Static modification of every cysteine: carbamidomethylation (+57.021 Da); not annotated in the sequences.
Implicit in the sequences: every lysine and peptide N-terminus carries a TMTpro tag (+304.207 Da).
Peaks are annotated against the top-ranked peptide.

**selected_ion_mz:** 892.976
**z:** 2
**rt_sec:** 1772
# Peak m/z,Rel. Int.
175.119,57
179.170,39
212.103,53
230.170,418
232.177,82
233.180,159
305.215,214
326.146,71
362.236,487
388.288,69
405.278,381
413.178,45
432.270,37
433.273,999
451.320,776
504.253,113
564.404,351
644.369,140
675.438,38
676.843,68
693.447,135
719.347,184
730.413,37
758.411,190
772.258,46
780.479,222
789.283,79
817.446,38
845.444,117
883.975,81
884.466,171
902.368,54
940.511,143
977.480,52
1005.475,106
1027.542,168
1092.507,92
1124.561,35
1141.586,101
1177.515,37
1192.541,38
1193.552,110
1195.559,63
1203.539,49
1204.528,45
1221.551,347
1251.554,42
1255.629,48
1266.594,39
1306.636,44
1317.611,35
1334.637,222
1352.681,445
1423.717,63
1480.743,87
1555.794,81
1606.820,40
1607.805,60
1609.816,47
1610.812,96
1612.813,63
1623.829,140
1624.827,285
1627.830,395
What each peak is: 451.320 y1 +K; 564.404 y2 +I; 693.447 y3 +E; 780.479 y4 +S; 940.511 y5 +C; 1027.542 y6 +S; 1141.586 y7 +N; 1255.629 y8 +N; 1352.681 y9 +P; 676.843 y9++; 1423.717 y10 +A; 362.236 b1 +G; 433.273 b2 +A; 644.369 b4 +PN; 758.411 b5 +N; 845.444 b6 +S; 1005.475 b7 +C; 1092.507 b8 +S; 1221.551 b9 +E; 1334.637 b10 +I; 675.438 y3-H2O; 1124.561 y7-NH3; 1203.539 b9-H2O; 1204.528 b9-NH3; 1317.611 b10-NH3; 405.278 a2; 730.413 a5; 817.446 a6; 977.480 a7; 1193.552 a9; 1306.636 a10; 883.975 prec-H2O++; 884.466 prec-NH3++; 212.103 internal-PN; 326.146 internal-PNN; 413.178 internal-PNNS; 305.215 intact tag
Leading candidate: GAPNNSCSEIK
Reliability: 0.99
Close rivals: -
Molecular formula: C62[13C]14H127N17[15N]4O25S | Calculated monoisotopic mass: 1783.9384 Da | Matched intensity: 70% | Bonds covered: 10 of 10 | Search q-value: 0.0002 | Precursor neutral mass: 1783.937 Da

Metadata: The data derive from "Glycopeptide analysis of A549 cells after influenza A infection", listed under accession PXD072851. Sample conditions: organism: Homo sapiens; influenza A virus; strain: A549; material: cells; fraction: F14. Digested with trypsin. The method of fragmentation was HCD.